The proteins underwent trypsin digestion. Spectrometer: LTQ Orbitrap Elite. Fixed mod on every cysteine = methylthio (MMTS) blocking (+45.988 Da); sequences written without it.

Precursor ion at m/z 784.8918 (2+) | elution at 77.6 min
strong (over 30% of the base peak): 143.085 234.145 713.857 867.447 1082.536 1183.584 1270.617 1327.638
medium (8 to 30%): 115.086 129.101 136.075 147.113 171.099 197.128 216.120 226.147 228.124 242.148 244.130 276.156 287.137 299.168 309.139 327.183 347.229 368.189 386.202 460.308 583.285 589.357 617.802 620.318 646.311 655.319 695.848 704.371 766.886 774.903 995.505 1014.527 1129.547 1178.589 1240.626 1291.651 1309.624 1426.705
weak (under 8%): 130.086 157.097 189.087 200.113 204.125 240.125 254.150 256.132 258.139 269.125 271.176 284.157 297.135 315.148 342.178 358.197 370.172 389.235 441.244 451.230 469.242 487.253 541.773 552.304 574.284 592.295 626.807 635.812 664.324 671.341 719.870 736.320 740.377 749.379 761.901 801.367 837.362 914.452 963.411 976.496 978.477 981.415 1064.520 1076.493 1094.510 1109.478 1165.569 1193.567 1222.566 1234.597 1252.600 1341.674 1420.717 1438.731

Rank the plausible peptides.
AAVGSTSQYDELISK - 0.99

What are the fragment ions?
y12 at 1327.638, y9 at 1082.536, y2 at 234.145, y10 at 1183.584, y7 at 867.447, y13++ at 713.857, y11 at 1270.617, b3 at 242.148, b4 at 299.168, y8 at 995.505, y3 at 347.229, y1 at 147.113, y1-H2O at 129.101, y4 at 460.308, a2 at 115.086, y5 at 589.357, y10-H2O++ at 583.285, b5 at 386.202, y12-H2O at 1309.624, y13 at 1426.705, b5-H2O at 368.189, internal VGS at 244.130, y12-H2O++ at 655.319, Imm-Y at 136.075, y8-NH3 at 978.477, b6-H2O at 469.242, internal VG at 157.097, y12++ at 664.324, y9++ at 541.773, y1-NH3 at 130.086, a4 at 271.176, y9-H2O at 1064.520, y10++ at 592.295, y14++ at 749.379, b7 at 574.284, b12 at 1222.566, y11++ at 635.812, y10-H2O at 1165.569, y14-H2O++ at 740.377, y11-H2O++ at 626.807, b11 at 1109.478, b10-NH3 at 963.411, internal ST at 189.087, b6 at 487.253, y11-H2O at 1252.600

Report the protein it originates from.
Peptidase_M13_N domain-containing protein (HPBE_LOCUS21180, A0A183GFK3), residues 32 to 46.

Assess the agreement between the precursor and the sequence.
m/z (calc) = 784.8938; error = -2.5 ppm.

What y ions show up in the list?
y1, y2, y3, y4, y5, y7, y8, y9, y10, y11, y12, y13 and y14.